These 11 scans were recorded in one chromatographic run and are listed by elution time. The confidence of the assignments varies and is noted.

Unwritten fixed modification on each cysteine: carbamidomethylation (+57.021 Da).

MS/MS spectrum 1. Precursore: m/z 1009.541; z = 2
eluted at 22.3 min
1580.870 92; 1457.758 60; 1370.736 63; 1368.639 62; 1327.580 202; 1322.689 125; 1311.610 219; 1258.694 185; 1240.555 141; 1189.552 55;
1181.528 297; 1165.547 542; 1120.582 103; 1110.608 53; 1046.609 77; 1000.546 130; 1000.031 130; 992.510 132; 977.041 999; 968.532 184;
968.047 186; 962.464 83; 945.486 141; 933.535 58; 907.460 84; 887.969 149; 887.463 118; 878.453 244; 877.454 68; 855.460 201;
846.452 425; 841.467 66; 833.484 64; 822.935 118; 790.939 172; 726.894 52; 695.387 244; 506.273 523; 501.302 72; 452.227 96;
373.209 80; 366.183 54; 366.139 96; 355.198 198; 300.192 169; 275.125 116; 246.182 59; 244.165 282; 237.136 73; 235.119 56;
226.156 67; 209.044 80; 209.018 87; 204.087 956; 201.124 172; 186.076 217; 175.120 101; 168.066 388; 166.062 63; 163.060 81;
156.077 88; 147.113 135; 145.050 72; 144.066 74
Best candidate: SLVLM[+15.9949]SHLGRPDGHKEPK with an M+1 precursor [0.99]
Peak assignments: 147.113 y1, 201.124 b2, 226.156 y2-H2O, 244.165 y2, 300.192 b3, 355.198 y3-H2O, 373.209 y3, 452.227 int GHKE, 501.302 y4, 695.387 y6, 822.935 b15(2+), 833.484 b8-CH4SO, 878.453 b16-H2O(2+), 887.463 b16(2+), 887.969 b16(2+) iso1, 907.460 y8, 977.041 parent-CH4SO(2+), 1000.031 parent-H2O(2+), 1046.609 b10-CH4SO, 1110.608 b10, 1120.582 y10, 1258.694 b12-CH4SO, 1322.689 b12, 1370.736 y12, 1457.758 y13, 1580.870 b15-CH4SO

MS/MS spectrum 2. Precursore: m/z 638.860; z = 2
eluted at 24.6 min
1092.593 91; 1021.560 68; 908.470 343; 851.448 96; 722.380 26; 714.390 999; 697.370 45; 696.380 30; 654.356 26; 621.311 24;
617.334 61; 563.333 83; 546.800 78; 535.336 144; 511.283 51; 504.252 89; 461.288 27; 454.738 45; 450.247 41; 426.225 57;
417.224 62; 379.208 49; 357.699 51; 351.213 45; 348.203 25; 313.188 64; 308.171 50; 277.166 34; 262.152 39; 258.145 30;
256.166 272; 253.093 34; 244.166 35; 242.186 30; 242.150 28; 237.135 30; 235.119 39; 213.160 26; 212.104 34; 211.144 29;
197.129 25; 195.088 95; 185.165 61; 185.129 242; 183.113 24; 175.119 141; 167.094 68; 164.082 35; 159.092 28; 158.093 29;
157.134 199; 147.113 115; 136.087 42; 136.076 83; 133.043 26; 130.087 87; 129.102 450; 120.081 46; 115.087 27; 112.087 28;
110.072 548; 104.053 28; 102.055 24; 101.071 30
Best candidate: AIAIGHPLGASGGR [0.99]
Peak assignments: 110.072 immonium H, 112.087 immonium R-NH3, 157.134 a2, 158.093 y1-NH3, 167.094 int GH-CO, 175.119 y1, 185.129 b2, 195.088 int GH, 211.144 int PL, 235.119 int HP, 242.150 int AIG, 256.166 b3, 308.171 int IGH, 348.203 int HPL, 357.699 y8(2+), 379.208 int AIGH, 417.224 y9-H2O(2+), 426.225 y9(2+), 454.738 y10(2+), 504.252 y6, 511.283 y11(2+), 535.336 a6, 546.800 y12(2+), 563.333 b6, 617.334 y7, 696.380 y8-H2O, 697.370 y8-NH3, 714.390 y8, 851.448 y9, 908.470 y10, 1021.560 y11, 1092.593 y12

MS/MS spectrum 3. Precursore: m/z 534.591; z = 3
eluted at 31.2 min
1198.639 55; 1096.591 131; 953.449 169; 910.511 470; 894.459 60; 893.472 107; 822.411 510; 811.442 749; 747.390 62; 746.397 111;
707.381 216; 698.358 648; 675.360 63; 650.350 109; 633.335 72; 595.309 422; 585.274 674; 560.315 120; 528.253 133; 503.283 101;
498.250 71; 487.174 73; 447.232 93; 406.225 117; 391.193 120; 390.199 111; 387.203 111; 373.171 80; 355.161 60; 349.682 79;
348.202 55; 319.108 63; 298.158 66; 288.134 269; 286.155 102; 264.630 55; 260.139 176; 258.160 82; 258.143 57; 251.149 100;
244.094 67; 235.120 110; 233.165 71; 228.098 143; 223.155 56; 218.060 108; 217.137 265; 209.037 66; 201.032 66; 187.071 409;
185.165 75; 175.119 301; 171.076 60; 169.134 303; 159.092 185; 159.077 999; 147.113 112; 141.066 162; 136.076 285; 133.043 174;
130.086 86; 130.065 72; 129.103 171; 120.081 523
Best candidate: DAGCTWVILGHSER with an M+1 precursor [0.99]
Peak assignments: 133.043 immonium C(cam), 159.077 a2, 159.092 immonium W, 175.119 y1, 187.071 b2, 218.060 int GC, 244.094 b3, 258.160 int WV-CO, 260.139 int TW-CO, 264.630 y4(2+), 286.155 int WV, 288.134 int TW, 319.108 int GCT, 349.682 y6(2+), 387.203 int TWV, 391.193 y3, 406.225 y7(2+), 528.253 y4, 585.274 y5, 698.358 y6, 811.442 y7, 910.511 y8, 1096.591 y9

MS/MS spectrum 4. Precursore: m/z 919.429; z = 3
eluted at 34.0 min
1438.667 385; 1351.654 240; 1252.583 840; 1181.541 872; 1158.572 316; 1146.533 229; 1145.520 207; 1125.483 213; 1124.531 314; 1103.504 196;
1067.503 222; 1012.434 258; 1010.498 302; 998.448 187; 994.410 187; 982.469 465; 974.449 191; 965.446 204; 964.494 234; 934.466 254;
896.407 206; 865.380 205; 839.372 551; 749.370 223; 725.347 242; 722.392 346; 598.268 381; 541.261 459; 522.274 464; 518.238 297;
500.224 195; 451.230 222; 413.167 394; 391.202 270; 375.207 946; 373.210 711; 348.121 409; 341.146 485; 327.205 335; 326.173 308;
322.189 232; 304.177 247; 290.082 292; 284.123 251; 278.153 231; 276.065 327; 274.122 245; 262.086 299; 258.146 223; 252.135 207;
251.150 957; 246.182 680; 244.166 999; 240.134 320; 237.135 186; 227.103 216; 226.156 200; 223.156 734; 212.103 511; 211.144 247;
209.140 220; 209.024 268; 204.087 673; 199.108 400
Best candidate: HLAEM[+15.9949]PDDSIVCNVGHFDVEIDVK with an M+1 precursor [0.85]
Peak assignments: 223.156 a2, 246.182 y2, 251.150 b2, 304.177 b3-H2O, 322.189 b3, 451.230 b4, 598.268 b5, 896.407 b16(2+), 964.494 y8, 994.410 b9-H2O, 1125.483 b10, 1158.572 y10

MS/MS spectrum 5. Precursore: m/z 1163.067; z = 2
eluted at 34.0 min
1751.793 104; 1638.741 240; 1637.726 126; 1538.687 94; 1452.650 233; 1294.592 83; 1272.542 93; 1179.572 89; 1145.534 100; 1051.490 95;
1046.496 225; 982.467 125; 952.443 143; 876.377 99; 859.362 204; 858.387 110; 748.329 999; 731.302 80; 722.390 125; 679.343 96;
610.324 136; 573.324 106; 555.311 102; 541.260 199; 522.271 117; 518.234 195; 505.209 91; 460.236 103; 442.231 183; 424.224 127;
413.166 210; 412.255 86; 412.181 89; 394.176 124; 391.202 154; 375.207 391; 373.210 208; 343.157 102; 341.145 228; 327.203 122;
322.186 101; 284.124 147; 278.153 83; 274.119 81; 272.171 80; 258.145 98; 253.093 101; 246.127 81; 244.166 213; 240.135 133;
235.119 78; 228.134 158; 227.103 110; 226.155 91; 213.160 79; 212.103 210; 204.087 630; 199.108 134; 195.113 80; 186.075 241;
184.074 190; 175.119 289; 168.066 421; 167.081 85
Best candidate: VQISCVVEDDKVGTDFLEDR with an M+1 precursor [0.75]
Peak assignments: 175.119 y1, 228.134 b2, 679.343 y5, 952.443 y8, 1051.490 y9, 1145.534 b10, 1538.687 y13

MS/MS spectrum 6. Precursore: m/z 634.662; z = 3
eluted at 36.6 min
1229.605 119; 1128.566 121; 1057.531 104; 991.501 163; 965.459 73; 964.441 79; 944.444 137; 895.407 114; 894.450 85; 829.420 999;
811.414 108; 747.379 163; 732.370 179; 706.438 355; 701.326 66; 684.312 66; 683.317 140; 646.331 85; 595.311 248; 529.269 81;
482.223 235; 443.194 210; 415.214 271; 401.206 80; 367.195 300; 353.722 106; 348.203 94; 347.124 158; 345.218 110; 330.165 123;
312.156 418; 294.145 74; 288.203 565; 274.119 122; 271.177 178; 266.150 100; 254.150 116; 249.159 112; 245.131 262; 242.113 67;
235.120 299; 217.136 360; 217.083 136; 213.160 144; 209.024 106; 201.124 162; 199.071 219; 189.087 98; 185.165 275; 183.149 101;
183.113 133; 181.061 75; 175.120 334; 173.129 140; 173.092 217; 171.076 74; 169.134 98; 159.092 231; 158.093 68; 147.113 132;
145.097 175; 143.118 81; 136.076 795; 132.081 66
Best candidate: ESLMLVTALN[+0.9840]PHIGYDK [0.99]
Peak assignments: 136.076 immonium Y, 145.097 int TA-CO, 147.113 y1, 173.092 int TA, 173.129 int SL-CO, 183.113 int SL-H2O, 185.165 int LV-CO, 189.087 a2, 199.071 b2-H2O, 201.124 int SL, 213.160 int LV, 217.083 b2, 217.136 int LM-CO, 235.120 int PH, 245.131 int LM, 312.156 b3-H2O, 330.165 b3, 348.203 int PHI, 401.206 int TALN[+0.9840], 415.214 y7(2+), 443.194 b4-H2O, 482.223 y4, 529.269 y9(2+), 595.311 y5, 683.317 int PHIGYD, 732.370 y6, 811.414 y7-H2O, 829.420 y7, 944.444 y8, 1057.531 y9, 1128.566 y10, 1229.605 y11

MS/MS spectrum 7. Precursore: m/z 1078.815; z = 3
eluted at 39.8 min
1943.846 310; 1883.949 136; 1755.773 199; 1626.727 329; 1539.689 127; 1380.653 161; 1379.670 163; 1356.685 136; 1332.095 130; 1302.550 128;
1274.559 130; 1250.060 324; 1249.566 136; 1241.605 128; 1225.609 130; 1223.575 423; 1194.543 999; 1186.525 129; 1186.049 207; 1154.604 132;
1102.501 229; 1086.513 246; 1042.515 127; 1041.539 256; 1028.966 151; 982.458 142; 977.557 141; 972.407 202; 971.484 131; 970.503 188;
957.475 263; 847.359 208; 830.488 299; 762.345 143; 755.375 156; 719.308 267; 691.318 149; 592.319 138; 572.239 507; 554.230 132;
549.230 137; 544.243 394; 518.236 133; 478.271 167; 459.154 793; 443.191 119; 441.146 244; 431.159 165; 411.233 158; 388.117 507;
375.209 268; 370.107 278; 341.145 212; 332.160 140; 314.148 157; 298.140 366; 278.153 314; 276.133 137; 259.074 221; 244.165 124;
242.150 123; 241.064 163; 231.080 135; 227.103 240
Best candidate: CPEALFQPSFLGMESCGVHETTYNSIMK with an M+1 precursor [0.65] or CPEALFQ[+0.9840]PSFLGMESCGVHETTYNSIMK [0.30]
Deamidation and a 13C precursor both add about 1 Da.
Peak assignments under the best match: 278.153 y2, 298.140 int PEA, 314.148 int PSF-H2O, 332.160 int PSF, 478.271 y4, 592.319 y5, 755.375 y6, 957.475 y8, 972.407 y17(2+), 1028.966 y18(2+), 1086.513 y9, 1102.501 y19(2+), 1194.543 y21(2+), 1223.575 y10, 1249.566 y22-H2O(2+), 1250.060 y22-NH3(2+), 1332.095 y23(2+), 1379.670 y12, 1539.689 y13, 1626.727 y14, 1755.773 y15, 1943.846 y17

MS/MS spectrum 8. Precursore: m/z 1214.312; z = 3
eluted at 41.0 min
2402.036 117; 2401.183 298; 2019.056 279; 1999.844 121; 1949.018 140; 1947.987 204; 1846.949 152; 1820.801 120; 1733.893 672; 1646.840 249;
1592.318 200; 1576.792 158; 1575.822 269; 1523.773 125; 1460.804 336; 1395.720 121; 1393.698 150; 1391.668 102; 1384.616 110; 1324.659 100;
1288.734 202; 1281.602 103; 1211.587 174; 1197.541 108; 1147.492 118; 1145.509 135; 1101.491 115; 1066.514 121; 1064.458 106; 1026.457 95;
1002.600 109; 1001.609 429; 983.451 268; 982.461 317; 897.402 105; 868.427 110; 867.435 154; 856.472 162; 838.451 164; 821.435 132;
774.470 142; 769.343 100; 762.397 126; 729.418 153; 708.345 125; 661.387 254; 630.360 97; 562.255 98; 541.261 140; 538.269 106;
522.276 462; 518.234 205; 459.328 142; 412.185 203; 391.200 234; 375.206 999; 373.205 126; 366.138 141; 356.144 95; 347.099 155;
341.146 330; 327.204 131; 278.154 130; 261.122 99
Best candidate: EISKPVTTPEEIAQVATISAN[+0.9840]GDSSIGGLISDALKK [0.90]
Peak assignments: 278.154 b5(2+), 356.144 int PEE, 373.205 int ATIS, 459.328 y4, 661.387 y6, 762.397 b14(2+), 774.470 y7, 838.451 b8-H2O, 856.472 b8, 867.435 y18(2+), 1001.609 y10, 1211.587 b24-H2O(2+), 1288.734 y13, 1395.720 b13, 1460.804 y15, 1523.773 b14, 1575.822 y16, 1592.318 y32(2+), 1646.840 y17, 1733.893 y18, 1846.949 y19, 1947.987 y20, 2019.056 y21

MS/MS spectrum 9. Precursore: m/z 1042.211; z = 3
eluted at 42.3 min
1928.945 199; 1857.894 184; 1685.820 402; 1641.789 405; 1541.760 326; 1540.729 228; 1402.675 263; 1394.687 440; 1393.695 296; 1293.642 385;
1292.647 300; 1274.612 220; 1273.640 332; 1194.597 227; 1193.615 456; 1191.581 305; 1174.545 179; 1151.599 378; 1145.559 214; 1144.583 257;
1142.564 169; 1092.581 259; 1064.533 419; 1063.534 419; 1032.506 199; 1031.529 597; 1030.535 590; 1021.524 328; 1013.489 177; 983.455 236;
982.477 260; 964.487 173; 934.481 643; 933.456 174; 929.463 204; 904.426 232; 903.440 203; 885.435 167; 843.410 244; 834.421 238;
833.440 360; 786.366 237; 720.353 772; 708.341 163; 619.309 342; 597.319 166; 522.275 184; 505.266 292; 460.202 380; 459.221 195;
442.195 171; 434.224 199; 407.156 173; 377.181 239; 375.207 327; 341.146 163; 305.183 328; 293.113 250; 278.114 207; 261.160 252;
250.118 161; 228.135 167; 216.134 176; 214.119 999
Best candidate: VNYETTLFIIASKTFTTQETITNAESAK with an M+3 precursor [0.98]
Peak assignments: 214.119 b2, 216.134 int SK, 250.118 int NY-CO, 261.160 int LF, 278.114 int NY, 293.113 int YE, 305.183 y3, 377.181 b3, 407.156 int NYE, 434.224 y4, 460.202 int TTQE, 505.266 y5, 619.309 y6, 720.353 y7, 833.440 y8, 885.435 y16(2+), 934.481 y9, 964.487 y18(2+), 1021.524 b18-NH3(2+), 1063.534 y10, 1064.533 b9-NH3, 1174.545 y11-NH3, 1191.581 y11, 1274.612 y12-H2O, 1292.647 y12, 1293.642 y12 iso1, 1393.695 y13, 1394.687 y13 iso1, 1540.729 y14, 1641.789 y15

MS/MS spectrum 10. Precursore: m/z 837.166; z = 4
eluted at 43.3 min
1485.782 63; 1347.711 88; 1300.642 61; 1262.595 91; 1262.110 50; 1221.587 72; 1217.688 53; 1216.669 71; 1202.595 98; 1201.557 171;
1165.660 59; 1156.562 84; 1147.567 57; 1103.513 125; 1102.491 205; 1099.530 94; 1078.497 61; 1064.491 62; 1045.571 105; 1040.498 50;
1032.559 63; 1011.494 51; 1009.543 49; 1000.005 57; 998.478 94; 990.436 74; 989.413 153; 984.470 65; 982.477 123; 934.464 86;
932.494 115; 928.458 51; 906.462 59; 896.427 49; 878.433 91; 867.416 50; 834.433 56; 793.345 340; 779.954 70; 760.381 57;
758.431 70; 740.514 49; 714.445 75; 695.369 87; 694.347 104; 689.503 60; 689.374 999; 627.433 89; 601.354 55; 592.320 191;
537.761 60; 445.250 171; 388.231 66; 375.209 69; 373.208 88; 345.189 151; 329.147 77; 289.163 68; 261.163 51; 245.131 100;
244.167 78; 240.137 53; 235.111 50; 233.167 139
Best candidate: FIECSHSGALVVNDVMVHMALETLPFGGVGR with an M+3 precursor [0.75] or FIECSHSGALVVN[+0.9840]DVMVHMALETLPFGGVGR with an M+2 precursor [0.15]
Deamidation and a 13C precursor both add about 1 Da.
Peak assignments under the best match: 233.167 a2, 245.131 int PF, 261.163 b2, 329.147 int VND, 345.189 y7(2+), 388.231 y4, 445.250 y5, 592.320 y6, 689.374 y7, 989.413 b9, 998.478 b18(2+), 1032.559 y10, 1099.530 b20(2+), 1102.491 b10, 1201.557 b11, 1216.669 y12, 1262.110 b23-H2O(2+), 1262.595 b23-NH3(2+), 1300.642 b12, 1347.711 y13

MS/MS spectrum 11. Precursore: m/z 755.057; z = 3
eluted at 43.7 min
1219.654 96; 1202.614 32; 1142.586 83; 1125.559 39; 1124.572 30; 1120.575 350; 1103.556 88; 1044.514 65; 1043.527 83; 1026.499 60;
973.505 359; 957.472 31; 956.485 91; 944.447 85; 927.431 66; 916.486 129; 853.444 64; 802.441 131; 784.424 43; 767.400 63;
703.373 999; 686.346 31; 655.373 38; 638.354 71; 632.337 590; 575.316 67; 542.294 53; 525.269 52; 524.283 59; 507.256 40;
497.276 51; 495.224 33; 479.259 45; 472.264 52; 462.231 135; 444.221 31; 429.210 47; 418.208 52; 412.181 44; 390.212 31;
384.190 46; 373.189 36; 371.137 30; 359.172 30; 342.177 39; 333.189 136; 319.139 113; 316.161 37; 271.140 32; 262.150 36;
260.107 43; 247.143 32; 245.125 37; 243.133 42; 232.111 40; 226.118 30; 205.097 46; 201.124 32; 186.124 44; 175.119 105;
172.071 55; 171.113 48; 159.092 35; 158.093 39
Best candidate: LGGNSLLECVVFGNVAGLEASR with an M+1 precursor [0.99]
Peak assignments: 158.093 y1-NH3, 171.113 b2, 172.071 int GN, 175.119 y1, 201.124 int SL, 205.097 int FG, 232.111 int CV-CO, 243.133 int LE, 245.125 y2-NH3, 247.143 int VF, 260.107 int CV, 262.150 y2, 271.140 int GNV, 316.161 y3-NH3, 319.139 int FGN, 333.189 y3, 342.177 b4, 412.181 b5-NH3, 418.208 int VFGN, 429.210 b5, 444.221 y4-H2O, 462.231 y4, 524.283 b6-H2O, 525.269 b6-NH3, 542.294 b6, 575.316 y5, 632.337 y6, 638.354 b7-NH3, 655.373 b7, 686.346 y7-NH3, 703.373 y7, 767.400 b8-NH3, 784.424 b8, 802.441 y8, 916.486 y9, 927.431 b9-NH3, 944.447 b9, 956.485 y10-NH3, 973.505 y10, 1026.499 b10-NH3, 1043.527 b10, 1103.556 y11-NH3, 1120.575 y11, 1124.572 b11-H2O, 1125.559 b11-NH3, 1142.586 b11, 1202.614 y12-NH3, 1219.654 y12

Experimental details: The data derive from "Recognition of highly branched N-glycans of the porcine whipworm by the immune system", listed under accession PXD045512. The sample was obtained from Trichuris suis. The protease used was trypsin. Spectra were acquired on Q Exactive.